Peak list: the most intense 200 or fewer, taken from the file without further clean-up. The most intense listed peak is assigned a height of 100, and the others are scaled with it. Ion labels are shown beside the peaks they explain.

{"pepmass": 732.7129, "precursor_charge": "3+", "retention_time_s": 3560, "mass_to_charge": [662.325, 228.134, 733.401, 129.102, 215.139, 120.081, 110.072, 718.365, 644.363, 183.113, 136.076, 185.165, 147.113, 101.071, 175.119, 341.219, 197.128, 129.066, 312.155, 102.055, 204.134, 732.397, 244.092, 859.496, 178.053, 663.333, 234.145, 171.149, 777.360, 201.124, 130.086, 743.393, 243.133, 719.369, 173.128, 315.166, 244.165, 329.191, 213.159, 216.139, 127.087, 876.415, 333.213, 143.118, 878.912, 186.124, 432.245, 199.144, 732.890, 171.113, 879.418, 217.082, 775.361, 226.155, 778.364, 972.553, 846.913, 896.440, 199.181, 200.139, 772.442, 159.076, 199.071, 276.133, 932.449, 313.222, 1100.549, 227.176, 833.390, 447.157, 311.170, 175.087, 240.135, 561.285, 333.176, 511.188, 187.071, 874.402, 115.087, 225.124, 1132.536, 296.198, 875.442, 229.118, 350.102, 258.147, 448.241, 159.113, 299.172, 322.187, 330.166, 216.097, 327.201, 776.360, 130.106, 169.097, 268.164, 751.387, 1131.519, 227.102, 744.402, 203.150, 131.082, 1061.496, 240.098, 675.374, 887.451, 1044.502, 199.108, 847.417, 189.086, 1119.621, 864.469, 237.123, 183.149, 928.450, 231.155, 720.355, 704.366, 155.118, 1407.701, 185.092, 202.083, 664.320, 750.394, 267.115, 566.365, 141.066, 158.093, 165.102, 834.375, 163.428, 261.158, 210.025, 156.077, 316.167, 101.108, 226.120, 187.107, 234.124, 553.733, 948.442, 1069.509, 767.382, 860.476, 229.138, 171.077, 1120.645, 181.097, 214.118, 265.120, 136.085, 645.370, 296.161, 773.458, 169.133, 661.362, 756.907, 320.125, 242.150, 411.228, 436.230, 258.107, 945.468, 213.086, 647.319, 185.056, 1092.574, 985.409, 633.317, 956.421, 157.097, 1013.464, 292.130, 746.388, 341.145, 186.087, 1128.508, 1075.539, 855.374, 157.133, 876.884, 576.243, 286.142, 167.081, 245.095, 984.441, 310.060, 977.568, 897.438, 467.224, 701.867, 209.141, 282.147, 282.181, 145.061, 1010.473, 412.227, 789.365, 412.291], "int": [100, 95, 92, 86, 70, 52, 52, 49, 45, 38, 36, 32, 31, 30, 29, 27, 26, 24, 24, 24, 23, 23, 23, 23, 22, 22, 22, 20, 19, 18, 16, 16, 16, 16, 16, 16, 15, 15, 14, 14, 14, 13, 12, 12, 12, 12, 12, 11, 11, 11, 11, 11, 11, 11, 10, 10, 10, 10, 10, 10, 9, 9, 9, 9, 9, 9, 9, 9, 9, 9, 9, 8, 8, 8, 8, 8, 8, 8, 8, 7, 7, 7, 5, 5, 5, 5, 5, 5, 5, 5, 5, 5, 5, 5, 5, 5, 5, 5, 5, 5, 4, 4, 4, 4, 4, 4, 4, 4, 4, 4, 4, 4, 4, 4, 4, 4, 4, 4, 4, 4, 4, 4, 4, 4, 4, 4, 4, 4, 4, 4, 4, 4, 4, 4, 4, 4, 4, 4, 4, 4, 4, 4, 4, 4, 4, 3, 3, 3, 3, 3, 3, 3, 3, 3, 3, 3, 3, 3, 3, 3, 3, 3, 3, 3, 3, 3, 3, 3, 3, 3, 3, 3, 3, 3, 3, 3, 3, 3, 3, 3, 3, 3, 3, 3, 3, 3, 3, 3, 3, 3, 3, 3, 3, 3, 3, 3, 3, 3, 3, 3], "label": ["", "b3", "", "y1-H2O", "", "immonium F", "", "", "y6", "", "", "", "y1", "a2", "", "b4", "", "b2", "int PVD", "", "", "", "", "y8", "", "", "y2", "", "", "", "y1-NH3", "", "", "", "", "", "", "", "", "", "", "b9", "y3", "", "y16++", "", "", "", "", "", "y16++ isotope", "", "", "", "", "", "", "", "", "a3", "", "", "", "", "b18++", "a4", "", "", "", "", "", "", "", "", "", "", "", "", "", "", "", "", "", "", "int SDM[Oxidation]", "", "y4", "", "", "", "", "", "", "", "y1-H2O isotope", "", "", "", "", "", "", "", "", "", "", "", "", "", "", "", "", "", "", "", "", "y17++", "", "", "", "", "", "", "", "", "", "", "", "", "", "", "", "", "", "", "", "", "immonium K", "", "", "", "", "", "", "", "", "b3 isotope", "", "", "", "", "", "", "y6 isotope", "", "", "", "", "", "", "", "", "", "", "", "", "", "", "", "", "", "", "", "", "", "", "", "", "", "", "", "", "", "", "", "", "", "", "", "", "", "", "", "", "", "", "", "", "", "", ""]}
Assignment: GAVLVSDM[Oxidation]SSNFLSKPVDVSK
Certainty: 0.99
Molecular formula: C95H158N24O33S
Calculated monoisotopic mass: 2195.1144 Da
Precursor mass error: +1.1 ppm
Matched intensity: 27%
Precursor neutral mass: 2195.117 Da
Order not shown by the fragments: G1-A2, S6-S9, S10-L13, S14-K15, P16-V17

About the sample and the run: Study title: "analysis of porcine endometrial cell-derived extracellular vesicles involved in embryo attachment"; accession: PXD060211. The biological material was derived from Sus scrofa domesticus. The study asks how hormone treatment of primary porcine endometrial cells changes the protein cargo of their secreted extracellular vesicles and their effect on embryo attachment. Vesicles from untreated cells and from cells treated with diestrus-like estradiol plus progesterone were compared by proteomics, with three biological replicates per group. Conditions of this sample: strain: primary endometrial cells; material: extracellular vesicles from cell culture medium; medium: DMEM without fetal bovine serum. Cleaved with trypsin. The instrument in this experiment was Q Exactive.